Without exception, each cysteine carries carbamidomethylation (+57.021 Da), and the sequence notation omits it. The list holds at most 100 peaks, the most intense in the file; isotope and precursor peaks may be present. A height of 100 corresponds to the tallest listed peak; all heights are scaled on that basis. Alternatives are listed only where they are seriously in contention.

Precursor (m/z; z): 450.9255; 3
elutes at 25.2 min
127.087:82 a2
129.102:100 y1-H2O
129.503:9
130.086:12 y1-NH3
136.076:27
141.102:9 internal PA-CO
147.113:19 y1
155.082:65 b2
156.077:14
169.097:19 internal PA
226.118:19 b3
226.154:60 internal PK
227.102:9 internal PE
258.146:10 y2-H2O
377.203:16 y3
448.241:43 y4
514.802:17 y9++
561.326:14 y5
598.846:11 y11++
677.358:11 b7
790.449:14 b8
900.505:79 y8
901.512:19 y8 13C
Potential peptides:
1. GPAPKPELIATEK | 99%
Formula: C61H103N15O19; Monoisotopic mass: 1349.7555 Da; Error: -0.6 ppm; Matched intensity: 93%; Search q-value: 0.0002; Order not shown by the fragments: G1-P2, P6-E7, T11-E12

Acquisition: Organism of origin: Canis lupus familiaris. Sample conditions: strain: MDCK; material: small extracellular vesicles (100,000 g pellet) from conditioned medium; medium: culture medium without fetal bovine serum. Cleaved with trypsin. Instrument of acquisition: Q Exactive.